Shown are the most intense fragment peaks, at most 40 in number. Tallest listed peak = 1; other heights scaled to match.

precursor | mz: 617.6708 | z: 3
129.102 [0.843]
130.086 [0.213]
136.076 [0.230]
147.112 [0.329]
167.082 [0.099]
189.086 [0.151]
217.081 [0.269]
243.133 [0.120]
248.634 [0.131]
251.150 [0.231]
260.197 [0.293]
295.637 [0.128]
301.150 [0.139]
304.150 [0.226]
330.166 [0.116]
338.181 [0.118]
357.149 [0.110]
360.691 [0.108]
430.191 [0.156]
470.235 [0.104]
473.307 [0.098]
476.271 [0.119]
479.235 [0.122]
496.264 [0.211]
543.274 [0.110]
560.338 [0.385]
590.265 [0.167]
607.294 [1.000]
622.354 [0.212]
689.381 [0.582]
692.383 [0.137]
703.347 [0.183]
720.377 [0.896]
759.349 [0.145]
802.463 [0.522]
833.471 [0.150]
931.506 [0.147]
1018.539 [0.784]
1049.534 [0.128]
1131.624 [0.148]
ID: LHNNQLISELESNVIK (almost certain, 99%)
Modified residues: none
Formula: C80H135N23O27
Theoretical neutral mass: 1849.9898 Da
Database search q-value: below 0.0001
Observed mass: 1849.991 Da
Residues whose order the peaks leave open: L1-H2, N13-V14
Ion assignments: 129.102 = y_1-H2O, 130.086 = y_1-NH3, 147.112 = y_1, 189.086 = int SE-CO, 217.081 = int SE, 243.133 = int EL, 251.150 = b_2, 260.197 = y_2, 295.637 = b_5-NH3++, 301.150 = int SNV, 304.150 = b_5++, 330.166 = int ISE, 357.149 = int NNQ, 360.691 = b_6++, 430.191 = int ESNV, 470.235 = int NNQL, 473.307 = y_4, 479.235 = b_4, 560.338 = y_5, 590.265 = b_5-NH3, 607.294 = b_5, 689.381 = y_6, 692.383 = a_6, 703.347 = b_6-NH3, 720.377 = b_6, 802.463 = y_7, 931.506 = y_8, 1018.539 = y_9, 1049.534 = b_9, 1131.624 = y_10

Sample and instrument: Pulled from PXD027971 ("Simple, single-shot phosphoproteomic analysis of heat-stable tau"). The study's record names Macaca mulatta and Rattus norvegicus. Experimental condition: material: dorsolateral prefrontal cortex; time: 25.3 years of age; age group: aged; extract: heat-stable fraction, total lysate (unenriched). Proteins were subjected to digestion with trypsin. The experiment used Q Exactive as its mass spectrometer.